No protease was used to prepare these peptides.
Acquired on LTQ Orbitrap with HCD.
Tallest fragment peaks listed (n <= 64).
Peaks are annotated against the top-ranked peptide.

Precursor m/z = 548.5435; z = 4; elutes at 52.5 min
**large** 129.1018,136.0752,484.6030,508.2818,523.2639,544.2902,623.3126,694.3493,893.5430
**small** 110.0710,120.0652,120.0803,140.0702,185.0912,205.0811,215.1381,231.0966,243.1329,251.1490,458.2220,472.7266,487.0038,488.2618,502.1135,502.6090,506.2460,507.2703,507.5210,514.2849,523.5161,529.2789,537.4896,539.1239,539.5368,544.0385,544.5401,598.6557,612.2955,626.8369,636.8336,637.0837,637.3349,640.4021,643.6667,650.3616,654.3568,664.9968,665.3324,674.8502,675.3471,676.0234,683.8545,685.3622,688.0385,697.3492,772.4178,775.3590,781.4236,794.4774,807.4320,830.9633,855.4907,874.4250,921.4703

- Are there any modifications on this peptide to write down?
  No, nothing to report.

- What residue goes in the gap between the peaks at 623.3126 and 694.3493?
  The spacing of 71.0367 matches alanine (A), whose residue mass is 71.0371.

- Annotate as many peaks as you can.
  120.07 y1 +T, 623.31 y5, 694.35 y6 +A, 807.43 y7 +L, 921.47 y8 +N, 650.36 y11²⁺ +HLK, 781.42 y13²⁺ +YV, 830.96 y14²⁺ +V, 654.36 y17³⁺ +GDK, 688.04 y18³⁺ +T, 231.10 b2 +ET, 772.42 y13-H2O²⁺, 612.30 b6-H2O, 775.36 b7-H2O, 874.43 b8-H2O, 506.25 b9-H2O²⁺, 626.84 b11-H2O²⁺, 683.85 b12-H2O²⁺, 544.04 precursor-H2O⁴⁺, 544.29 precursor-NH3⁴⁺, 251.15 int. HL, 110.07 H immonium, 136.08 Y immonium, 544.54 precursor-NH3⁴⁺ 13C

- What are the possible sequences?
  ETGDKVYVHLKNLASRPYT
Certainty: 99%

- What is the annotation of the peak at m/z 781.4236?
  Assignment for m/z 781.4236: y13²⁺, i.e. the last 13 residues (YVHLKNLASRPYT), charge 2+.

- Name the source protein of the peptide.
  Ceruloplasmin (CP, P00450), residues 100 to 118.